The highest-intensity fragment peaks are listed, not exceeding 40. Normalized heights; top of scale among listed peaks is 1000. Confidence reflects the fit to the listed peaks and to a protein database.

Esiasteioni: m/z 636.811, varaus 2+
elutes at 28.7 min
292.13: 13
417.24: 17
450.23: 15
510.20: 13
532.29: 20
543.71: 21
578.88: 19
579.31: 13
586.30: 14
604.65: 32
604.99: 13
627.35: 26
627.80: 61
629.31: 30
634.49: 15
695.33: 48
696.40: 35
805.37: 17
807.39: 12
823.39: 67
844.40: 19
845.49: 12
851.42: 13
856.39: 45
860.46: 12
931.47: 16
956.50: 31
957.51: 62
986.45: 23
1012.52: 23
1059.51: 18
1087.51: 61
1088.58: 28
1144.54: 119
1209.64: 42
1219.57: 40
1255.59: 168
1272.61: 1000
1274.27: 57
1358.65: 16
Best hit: KGTYQYDLER
Posterior probability: 0.99
Formula: C56H85N15O19
Theoretical neutral mass: 1271.6146 Da
Share of listed intensity explained: 64%
Protein match: A-kinase anchor protein 13 (AKAP13, Q12802)
Species: Homo sapiens
Precursor neutral mass: 1271.607 Da
Order not fixed by the main ion series: Y6-D7, L8-R10
Labelled peaks:
292.13: 13 unassigned
417.24: 17 y3
450.23: 15 b4
510.20: 13 unassigned
532.29: 20 unassigned
543.71: 21 unassigned
578.88: 19 unassigned
579.31: 13 unassigned
586.30: 14 unassigned
604.65: 32 unassigned
604.99: 13 unassigned
627.35: 26 unassigned
627.80: 61 p-18^2
629.31: 30 unassigned
634.49: 15 unassigned
695.33: 48 y5
696.40: 35 unassigned
805.37: 17 y6-18
807.39: 12 unassigned
823.39: 67 y6
844.40: 19 unassigned
845.49: 12 unassigned
851.42: 13 unassigned
856.39: 45 b7
860.46: 12 unassigned
931.47: 16 unassigned
956.50: 31 unassigned
957.51: 62 unassigned
986.45: 23 y7
1012.52: 23 unassigned
1059.51: 18 unassigned
1087.51: 61 y8
1088.58: 28 unassigned
1144.54: 119 y9
1209.64: 42 unassigned
1219.57: 40 unassigned
1255.59: 168 unassigned
1272.61: 1000 p
1274.27: 57 unassigned
1358.65: 16 unassigned

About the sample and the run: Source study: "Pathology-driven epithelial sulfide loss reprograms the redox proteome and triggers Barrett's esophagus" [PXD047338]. The sample originates from Homo sapiens. Experimental condition: material: esophageal biopsy. The protein sample was treated with trypsin for digestion. The spectra were recorded on timsTOF Pro 2.